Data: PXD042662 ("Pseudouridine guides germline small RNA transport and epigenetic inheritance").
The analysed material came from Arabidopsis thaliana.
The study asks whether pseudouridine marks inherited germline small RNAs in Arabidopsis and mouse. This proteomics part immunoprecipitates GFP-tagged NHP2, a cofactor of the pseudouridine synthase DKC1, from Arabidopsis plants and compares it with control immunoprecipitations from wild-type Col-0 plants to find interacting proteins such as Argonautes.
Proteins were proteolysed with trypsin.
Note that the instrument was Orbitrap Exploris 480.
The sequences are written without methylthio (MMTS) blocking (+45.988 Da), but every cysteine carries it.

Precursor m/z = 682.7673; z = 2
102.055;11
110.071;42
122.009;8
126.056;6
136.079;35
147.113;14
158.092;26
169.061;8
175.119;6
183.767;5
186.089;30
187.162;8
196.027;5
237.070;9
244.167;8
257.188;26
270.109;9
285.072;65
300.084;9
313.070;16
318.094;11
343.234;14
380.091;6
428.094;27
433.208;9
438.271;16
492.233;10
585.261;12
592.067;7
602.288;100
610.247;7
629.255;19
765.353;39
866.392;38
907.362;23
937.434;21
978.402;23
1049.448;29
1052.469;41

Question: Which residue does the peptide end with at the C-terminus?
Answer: R, that is, arginine.

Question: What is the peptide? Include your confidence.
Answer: CYDATYPSENR
P(correct): 0.99

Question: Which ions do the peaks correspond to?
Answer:
m/z 602.288: y5
m/z 285.072: a2
m/z 1052.469: y9
m/z 765.353: y6
m/z 866.392: y7
m/z 136.079: immonium Y
m/z 428.094: b3
m/z 158.092: y1-NH3
m/z 937.434: y8
m/z 313.070: b2
m/z 585.261: y5-NH3
m/z 102.055: immonium E
m/z 433.208: int. ATYP
m/z 122.009: a1
m/z 175.119: y1

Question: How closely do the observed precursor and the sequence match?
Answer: The calculated m/z is 682.7659, so the error is +2.0 ppm.

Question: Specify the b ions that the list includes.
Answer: b2 and b3.

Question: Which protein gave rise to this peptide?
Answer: Protein virilizer homolog (VIR, F4J8G7), residues 1199 to 1209 (not unique: other genes encoding it, 3).

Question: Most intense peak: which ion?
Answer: m/z: 602.288 | Ion: y5 | Description: the last 5 residues (PSENR), charge 1+